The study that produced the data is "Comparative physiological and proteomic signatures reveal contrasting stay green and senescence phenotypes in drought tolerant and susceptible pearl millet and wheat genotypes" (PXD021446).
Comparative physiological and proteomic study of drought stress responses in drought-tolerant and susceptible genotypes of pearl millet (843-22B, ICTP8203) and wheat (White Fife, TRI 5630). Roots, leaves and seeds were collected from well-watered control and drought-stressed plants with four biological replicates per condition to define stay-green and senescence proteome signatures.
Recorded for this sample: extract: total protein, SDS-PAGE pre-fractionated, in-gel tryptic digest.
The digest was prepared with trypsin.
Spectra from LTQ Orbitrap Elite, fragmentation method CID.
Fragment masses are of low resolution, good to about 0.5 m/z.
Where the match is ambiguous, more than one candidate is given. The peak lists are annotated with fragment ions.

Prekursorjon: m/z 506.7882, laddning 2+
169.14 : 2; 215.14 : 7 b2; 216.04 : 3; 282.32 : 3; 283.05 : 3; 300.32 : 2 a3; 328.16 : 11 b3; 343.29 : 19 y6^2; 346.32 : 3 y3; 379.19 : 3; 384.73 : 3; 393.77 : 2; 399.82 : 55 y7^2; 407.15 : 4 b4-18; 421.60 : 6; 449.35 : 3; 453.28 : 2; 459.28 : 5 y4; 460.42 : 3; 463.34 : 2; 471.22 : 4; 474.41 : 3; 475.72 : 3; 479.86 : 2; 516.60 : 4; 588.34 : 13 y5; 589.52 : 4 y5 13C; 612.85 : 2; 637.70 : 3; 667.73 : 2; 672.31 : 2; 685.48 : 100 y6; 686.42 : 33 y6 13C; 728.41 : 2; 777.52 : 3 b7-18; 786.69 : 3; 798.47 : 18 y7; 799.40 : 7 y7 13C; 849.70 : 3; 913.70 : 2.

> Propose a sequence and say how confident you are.
VDLPEIQAK
Confidence: very high